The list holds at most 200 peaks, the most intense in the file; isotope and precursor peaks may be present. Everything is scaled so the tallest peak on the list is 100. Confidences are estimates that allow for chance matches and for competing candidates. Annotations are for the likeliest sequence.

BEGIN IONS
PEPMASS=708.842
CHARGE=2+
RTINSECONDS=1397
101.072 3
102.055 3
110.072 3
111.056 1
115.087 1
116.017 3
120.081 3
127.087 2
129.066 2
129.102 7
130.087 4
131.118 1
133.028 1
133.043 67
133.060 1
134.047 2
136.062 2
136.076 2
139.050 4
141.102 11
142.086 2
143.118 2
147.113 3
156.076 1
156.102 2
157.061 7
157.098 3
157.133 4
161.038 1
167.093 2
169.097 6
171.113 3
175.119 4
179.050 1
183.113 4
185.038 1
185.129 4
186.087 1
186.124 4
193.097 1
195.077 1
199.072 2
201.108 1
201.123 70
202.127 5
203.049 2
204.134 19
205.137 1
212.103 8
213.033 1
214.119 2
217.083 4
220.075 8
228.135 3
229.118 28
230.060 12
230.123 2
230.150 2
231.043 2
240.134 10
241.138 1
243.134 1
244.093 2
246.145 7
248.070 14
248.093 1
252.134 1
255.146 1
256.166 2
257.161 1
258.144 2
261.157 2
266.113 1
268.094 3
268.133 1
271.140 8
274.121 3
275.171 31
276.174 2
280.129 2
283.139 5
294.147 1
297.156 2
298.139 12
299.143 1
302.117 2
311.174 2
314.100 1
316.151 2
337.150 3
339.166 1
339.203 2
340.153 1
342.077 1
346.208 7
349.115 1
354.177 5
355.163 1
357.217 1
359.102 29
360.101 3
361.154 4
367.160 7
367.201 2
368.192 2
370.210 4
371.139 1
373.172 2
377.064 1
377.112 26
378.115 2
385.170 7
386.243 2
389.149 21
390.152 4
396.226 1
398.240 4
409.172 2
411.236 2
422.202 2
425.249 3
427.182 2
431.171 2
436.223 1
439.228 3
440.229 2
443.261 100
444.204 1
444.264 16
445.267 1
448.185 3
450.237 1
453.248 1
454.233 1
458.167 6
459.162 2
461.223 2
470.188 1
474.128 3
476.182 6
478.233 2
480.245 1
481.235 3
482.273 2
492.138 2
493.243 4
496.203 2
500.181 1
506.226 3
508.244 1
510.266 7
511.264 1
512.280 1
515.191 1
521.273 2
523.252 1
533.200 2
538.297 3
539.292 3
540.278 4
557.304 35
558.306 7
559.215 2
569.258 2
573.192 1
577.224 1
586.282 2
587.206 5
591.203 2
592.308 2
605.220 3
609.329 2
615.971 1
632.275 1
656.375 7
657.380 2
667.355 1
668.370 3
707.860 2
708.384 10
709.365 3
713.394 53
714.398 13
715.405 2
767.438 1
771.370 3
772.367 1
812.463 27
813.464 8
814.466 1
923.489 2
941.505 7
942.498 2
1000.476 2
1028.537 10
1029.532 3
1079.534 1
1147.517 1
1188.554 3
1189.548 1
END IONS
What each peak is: no assignments
Top hit: no confident match
Observed mass: 1415.669 Da

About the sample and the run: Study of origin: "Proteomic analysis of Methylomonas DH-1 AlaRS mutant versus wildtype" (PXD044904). Species: Methylomonas sp. Sample conditions: strain: DH-1; material: cells; medium: nitrate mineral salts medium with 20% methane. Cleavage enzyme: trypsin. Measured on Q Exactive Plus (HCD).